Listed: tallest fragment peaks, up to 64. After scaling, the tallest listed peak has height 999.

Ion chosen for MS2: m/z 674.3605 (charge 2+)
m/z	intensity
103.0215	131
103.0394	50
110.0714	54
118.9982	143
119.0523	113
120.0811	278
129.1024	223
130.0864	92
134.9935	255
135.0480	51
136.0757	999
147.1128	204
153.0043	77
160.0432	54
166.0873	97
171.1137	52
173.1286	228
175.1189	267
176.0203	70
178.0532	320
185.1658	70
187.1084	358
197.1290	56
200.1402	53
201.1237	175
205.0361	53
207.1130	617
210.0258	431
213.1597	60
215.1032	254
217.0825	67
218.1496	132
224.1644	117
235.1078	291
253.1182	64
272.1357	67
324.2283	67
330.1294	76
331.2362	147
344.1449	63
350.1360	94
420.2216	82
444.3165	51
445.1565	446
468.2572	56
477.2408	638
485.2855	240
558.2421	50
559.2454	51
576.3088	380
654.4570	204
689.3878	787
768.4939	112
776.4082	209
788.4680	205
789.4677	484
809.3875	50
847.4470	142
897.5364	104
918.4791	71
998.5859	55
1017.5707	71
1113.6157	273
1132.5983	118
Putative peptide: YADTENPLLLAK
Conf.: 0.99
Modifications: none
Chemical formula: C61H98N14O20
Error: -1.3 ppm
Explained intensity: 33%
Taxon: Saccharomyces cerevisiae
Residues the ladder does not order: Y1-A2, P7-L8
Explained peaks: 136.08 Imm-Y; 207.11 a2; 235.11 b2; 1113.62 y10; 129.10 y1-18; 147.11 y1; 654.46 y6; 201.12 y2-17; 331.24 y3; 218.15 y2; 768.49 y7; 897.54 y8; 350.14 b3; 130.09 y1-17; 324.23 PLL internal; 998.59 y9; 200.14 y2-18; 444.32 y4

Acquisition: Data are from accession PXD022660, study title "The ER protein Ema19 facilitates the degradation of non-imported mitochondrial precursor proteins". The study's record names Chlamydomonas reinhardtii and Saccharomyces cerevisiae. The study asks how the ER membrane protein Ema19 affects the fate of mitochondrial precursor proteins that fail to be imported in yeast. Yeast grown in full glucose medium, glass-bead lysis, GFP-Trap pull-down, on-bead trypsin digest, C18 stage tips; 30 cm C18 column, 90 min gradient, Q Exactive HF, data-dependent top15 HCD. Experimental condition: material: cell lysate; medium: full medium with 2% glucose; extract: GFP-Trap co-immunoprecipitation, on-bead tryptic digest. Enzyme used for proteolysis: trypsin. Run on Q Exactive HF. The software merged each recognised isotope cluster into one peak at charge 1.